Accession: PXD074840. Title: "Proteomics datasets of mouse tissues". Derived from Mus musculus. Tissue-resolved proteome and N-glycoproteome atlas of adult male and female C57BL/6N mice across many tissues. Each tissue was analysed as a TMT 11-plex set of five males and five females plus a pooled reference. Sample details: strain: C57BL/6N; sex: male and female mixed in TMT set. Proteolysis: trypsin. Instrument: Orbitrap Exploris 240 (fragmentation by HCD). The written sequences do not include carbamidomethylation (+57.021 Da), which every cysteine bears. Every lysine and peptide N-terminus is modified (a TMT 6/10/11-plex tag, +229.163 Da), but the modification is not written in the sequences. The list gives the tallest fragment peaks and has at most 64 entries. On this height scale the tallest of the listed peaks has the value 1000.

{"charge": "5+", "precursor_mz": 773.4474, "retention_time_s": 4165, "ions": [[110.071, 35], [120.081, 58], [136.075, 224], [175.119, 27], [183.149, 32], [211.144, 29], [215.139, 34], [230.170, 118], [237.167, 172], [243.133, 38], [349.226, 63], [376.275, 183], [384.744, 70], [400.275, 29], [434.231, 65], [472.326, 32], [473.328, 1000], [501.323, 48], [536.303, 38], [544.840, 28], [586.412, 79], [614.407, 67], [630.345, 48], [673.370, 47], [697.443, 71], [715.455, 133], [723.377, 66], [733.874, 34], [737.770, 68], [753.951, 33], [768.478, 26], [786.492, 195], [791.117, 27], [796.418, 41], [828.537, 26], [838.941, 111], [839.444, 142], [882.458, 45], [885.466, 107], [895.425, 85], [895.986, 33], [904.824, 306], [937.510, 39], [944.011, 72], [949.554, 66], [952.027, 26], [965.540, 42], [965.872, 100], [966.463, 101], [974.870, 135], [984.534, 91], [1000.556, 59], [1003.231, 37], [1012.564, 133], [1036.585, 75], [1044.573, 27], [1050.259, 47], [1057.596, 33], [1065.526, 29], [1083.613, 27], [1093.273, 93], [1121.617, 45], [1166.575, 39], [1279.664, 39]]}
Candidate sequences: {"GITITAYSPLGSPDRPSAKPEDPLLLEIPK": "almost certain"}
Modifications: only the fixed ones | Precursor mass error: -1.5 ppm | Explained intensity: 63% | Bonds covered: 15 of 29 | From protein: aldose reductase (Akr1b10, Q8BIV6) | Residues: 204-233 | Measured neutral mass: 3862.201 Da | Stretches of unproven order: G1-I2, P9-K19, P20-D22, P23-L24
Identified fragments:
376.275: y1
473.328: y2
237.167: y2^2
586.412: y3
828.537: y5
400.275: b2
501.323: b3
614.407: b4
715.455: b5
786.492: b6
949.554: b7
1036.585: b8
791.117: b19^3
904.824: b22^3
974.870: b24^3
1012.564: b25^3
1050.259: b26^3
1093.273: b27^3
349.226: y4-H2O^2
697.443: b5-H2O
768.478: b6-H2O
183.149: internal PL-CO
211.144: internal PL
215.139: internal IT
243.133: internal LE
136.075: imm(Y)
230.170: tag ion